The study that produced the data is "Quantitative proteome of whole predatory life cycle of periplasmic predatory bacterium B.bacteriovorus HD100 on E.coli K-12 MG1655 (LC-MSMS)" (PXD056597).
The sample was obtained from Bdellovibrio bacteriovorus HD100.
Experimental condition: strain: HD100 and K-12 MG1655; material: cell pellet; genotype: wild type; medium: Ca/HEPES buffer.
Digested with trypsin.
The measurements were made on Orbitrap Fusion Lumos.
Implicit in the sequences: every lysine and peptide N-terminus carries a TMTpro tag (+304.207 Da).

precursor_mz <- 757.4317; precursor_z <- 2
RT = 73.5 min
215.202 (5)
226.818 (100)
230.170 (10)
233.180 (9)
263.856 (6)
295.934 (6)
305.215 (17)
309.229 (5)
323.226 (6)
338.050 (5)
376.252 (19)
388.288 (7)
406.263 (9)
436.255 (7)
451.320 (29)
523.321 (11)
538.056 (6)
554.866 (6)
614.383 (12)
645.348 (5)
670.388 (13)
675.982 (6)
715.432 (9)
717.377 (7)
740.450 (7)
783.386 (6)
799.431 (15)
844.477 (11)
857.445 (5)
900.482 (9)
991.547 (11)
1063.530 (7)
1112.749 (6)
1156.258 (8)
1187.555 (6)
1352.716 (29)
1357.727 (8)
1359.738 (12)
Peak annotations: 451.320 is y1 +K; 614.383 is y2 +Y; 715.432 is y3 +T; 844.477 is y4 +E; 991.547 is y5 +F; 376.252 is b1 +A; 523.321 is b2 +F; 670.388 is b3 +F; 799.431 is b4 +E; 900.482 is b5 +T; 305.215 is intact tag
Candidate sequences:
1. AFFETYK, 99%
PTMs: only the fixed ones
Formula: C61[13C]14H110N10[15N]4O18
Monoisotopic mass: 1512.8474 Da
Share of listed intensity explained: 34%
Bond coverage: 6 of 6
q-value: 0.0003
Neutral mass: 1512.849 Da
Residues whose order the peaks leave open: none